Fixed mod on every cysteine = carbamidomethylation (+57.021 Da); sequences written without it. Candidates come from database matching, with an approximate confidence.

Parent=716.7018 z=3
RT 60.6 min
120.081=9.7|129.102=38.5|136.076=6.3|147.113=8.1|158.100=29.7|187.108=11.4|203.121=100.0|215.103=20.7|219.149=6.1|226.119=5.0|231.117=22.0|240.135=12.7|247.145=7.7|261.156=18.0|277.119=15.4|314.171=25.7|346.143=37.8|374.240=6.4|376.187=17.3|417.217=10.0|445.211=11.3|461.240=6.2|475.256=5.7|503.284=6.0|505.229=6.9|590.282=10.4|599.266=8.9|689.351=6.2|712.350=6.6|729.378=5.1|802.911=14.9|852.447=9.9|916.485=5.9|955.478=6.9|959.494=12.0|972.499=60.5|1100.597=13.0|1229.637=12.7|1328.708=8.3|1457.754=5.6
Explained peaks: 147.113: y(1), 261.156: y(2), 374.240: y(3), 503.284: y(4), 972.499: y(9), 1100.597: y(10), 1229.637: y(11), 1328.708: y(12), 1457.754: y(13), 729.378: y(13)++, 802.911: y(14)++, 852.447: y(15)++, 959.494: y(17)++, 231.117: b(2), 346.143: b(3), 445.211: b(4), 129.102: y(1)-H2O, 955.478: y(9)-NH3, 203.121: a(2), 417.217: a(4), 187.108: internal VD-CO, 215.103: internal VD, 219.149: internal VF-CO, 247.145: internal VF, 277.119: internal FE, 314.171: internal VDV, 376.187: internal VFE, 461.240: internal DVVF, 475.256: internal VVFE, 505.229: internal FEVE, 599.266: internal PATAEE, 120.081: imm F
Proposed sequence: MVDVVFEVEKPATAEEINK
Est. probability: 0.99
PTMs: none
Matched intensity: 87%
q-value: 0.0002
Measured neutral mass: 2147.084 Da
Termini: one end was not made by the enzyme

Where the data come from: The peptides result from digestion with trypsin. Tandem mass spectra were obtained on Orbitrap Exploris 480 by means of HCD fragmentation.